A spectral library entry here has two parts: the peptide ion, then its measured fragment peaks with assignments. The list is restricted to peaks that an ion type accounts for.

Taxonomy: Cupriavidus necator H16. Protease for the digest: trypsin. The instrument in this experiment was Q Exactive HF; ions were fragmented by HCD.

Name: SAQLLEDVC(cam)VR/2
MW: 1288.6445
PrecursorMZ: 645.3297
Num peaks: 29
101.071 884 imm(Q)
102.055 73 imm(E)
131.082 259 a2+
159.076 336 b2+
175.119 259 y1+
199.180 67 LL-CO internal
200.103 101 AQ internal
214.155 118 QL-CO internal
215.139 48 LE-CO internal
227.175 52 LL internal
242.150 110 QL internal
243.134 41 LE internal
269.125 55 b3-H2O+
274.187 53 y2+
287.135 756 b3+
372.224 86 a4+
382.208 45 b4-H2O+
400.219 353 b4+
434.218 151 y3+
513.303 59 b5+
533.287 379 y4+
557.290 232 y9-H2O++
648.313 399 y5+
759.342 47 y6-H2O+
777.356 982 y6+
890.440 999 y7+
1003.525 560 y8+
1114.558 52 y9-NH3+
1131.581 38 y9+
Assignment confidence: 0.99